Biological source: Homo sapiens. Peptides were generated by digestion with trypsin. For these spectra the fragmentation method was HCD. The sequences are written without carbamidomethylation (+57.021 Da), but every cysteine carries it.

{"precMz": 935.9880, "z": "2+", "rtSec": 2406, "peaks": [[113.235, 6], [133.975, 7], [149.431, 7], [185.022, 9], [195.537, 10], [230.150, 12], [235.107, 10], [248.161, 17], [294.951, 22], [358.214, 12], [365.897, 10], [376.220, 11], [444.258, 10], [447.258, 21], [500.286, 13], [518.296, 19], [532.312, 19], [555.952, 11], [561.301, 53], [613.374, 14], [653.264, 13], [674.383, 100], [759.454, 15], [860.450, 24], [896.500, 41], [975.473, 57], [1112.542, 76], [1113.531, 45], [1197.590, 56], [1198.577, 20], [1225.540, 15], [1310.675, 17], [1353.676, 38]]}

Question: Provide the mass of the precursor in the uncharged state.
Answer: Subtract 1.00728 from the m/z and multiply the result by 2: 1869.961 Da.

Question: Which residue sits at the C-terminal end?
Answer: Lysine (K)

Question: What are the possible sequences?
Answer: VASFLLQHDADINAQTK
Estimated confidence: 99%

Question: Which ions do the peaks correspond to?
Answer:
230.150 a3
235.107 internal SF
248.161 y2
358.214 y3-18
376.220 y3
447.258 y4
500.286 b5-18
518.296 b5
561.301 y5
613.374 b6-18
674.383 y6
860.450 y8
896.500 b8
975.473 y9
1112.542 y10
1197.590 b11
1310.675 b12
1353.676 y12

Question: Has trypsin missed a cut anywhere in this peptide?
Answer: No missed sites.

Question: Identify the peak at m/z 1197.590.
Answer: That peak, m/z 1197.590, is b11: the first 11 residues (VASFLLQHDAD), charge 1+.